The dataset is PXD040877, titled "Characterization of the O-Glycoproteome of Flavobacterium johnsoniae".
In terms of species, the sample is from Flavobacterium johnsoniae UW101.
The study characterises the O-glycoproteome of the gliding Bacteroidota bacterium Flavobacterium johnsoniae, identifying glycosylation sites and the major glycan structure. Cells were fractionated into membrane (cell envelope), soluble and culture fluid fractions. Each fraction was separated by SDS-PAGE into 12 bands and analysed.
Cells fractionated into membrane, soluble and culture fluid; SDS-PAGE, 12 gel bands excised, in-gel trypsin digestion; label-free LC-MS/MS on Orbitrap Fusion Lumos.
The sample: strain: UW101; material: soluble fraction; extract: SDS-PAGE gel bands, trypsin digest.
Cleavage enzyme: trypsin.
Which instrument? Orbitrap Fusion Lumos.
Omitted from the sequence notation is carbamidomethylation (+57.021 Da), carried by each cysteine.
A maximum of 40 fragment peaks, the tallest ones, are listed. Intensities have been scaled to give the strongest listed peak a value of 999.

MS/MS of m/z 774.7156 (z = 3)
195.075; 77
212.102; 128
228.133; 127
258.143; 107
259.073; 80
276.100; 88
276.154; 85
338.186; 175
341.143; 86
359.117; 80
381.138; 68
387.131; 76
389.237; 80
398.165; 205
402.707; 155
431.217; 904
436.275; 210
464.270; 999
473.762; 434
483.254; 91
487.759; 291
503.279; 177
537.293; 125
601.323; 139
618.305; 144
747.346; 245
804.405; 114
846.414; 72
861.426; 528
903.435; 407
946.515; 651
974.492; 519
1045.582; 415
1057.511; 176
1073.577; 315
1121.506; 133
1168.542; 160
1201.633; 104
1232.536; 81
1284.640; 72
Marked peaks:
y2+ +EK: 276.15
y3+ +L: 389.24
y4+ +N: 503.28
y5+ +D: 618.31
y6+ +E: 747.35
y7+ +V: 846.41
y8+ +G: 903.44
y10+ +M(+15.99)A: 1121.51
b4+: 464.27
b6++ +PN: 338.19
b7+ +E: 804.41
b7++: 402.71
b8+ +G: 861.43
b8++: 431.22
b9++ +I: 487.76
b10+ +V: 1073.58
b10++: 537.29
b11+ +Q: 1201.63
b11++: 601.32
y2-H2O+: 258.14
y10-CH4SO+: 1057.51
y11-NH3+: 1232.54
y12-CH4SO+: 1284.64
a4+: 436.28
a10+: 1045.58
PN internal: 212.10
VQ internal: 228.13
QM(+15.99) internal: 276.10
PNE internal: 341.14
EDN internal: 359.12
PNEG internal: 398.17
What it could be:
1. GRLHPNEGIVQM(+15.99)AGVEDNLEK, firm, 99%
Chemical formula: C97H160N30O34S
Bond coverage: 14 of 20
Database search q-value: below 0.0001
Precursor neutral mass: 2321.125 Da
Stretches of unproven order: G1-H4, P5-N6, M12-A13, E20-K21